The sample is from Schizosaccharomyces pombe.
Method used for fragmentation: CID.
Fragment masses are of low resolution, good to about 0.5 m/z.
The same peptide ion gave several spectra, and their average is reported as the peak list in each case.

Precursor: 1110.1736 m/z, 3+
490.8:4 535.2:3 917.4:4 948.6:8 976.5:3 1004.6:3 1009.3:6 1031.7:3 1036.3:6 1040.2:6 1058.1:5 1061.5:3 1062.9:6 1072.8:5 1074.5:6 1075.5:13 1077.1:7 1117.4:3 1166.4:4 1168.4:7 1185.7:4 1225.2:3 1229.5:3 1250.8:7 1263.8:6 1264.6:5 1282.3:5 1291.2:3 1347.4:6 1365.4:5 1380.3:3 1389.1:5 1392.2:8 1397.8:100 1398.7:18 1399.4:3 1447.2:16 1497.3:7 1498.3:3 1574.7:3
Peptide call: YGNTVTEDLWAALSAESGQDISSTM(+15.99)HNWTK
Confidence: fairly high
Modified residues: oxidation on M25 | Elemental formula: C143H214N38O52S | Calculated mass: 3327.4990 Da | Taxon: Schizosaccharomyces pombe | Stretches of unproven order: Y1-T4, E7-D8, L9-W10, L13-K30
Ion assignments: y25^2 1397.8, y26^2 1447.2, y20^2 1075.5, y24^2 1347.4, y19^2 1040.2, y18^2 1004.6, b5 535.2, b9-NH3 976.5, y22^2 1225.2